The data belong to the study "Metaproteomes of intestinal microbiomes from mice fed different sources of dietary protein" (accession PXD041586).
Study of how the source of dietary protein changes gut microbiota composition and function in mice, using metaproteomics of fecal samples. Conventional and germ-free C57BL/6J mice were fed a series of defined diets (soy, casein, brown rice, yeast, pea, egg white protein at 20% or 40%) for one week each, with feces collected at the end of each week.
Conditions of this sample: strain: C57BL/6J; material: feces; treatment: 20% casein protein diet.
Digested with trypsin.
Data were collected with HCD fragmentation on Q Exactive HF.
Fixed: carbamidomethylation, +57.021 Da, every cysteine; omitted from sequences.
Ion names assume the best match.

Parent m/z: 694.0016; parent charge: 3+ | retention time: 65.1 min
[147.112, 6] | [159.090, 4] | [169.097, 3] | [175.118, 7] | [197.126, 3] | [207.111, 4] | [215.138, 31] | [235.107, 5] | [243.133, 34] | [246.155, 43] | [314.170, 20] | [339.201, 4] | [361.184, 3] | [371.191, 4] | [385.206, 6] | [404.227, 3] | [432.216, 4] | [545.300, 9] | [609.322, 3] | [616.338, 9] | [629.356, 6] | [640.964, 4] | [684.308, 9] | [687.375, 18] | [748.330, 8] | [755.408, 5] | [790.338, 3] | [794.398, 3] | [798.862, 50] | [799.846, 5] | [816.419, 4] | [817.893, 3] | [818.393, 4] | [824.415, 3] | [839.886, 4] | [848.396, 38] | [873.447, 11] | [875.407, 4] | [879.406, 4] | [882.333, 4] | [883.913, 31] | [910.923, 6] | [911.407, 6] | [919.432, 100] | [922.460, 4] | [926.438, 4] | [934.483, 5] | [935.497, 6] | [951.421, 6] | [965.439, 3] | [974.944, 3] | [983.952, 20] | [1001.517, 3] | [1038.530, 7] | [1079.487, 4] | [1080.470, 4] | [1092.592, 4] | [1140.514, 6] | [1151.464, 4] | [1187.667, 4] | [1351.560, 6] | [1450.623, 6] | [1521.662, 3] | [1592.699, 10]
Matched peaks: 175.118 y1; 215.138 a2; 243.133 b2; 246.155 y2; 314.170 b3; 361.184 y3; 371.191 internal-EAAV; 385.206 b4; 432.216 y4; 545.300 y5; 616.338 y6; 684.308 y13^2; 687.375 y7; 748.330 y14^2; 798.862 y15^2; 816.419 y8; 839.886 y16-NH3^2; 848.396 y16^2; 875.407 y17-NH3^2; 883.913 y17^2; 910.923 y18-NH3^2; 919.432 y18^2; 974.944 y19-H2O^2; 983.952 y19^2; 1079.487 b10
Peptide: LEAAVTQSEQQGEAALADAR plus a sodium ion in place of a proton (+21.982 Da), site not determined (strong, 90%)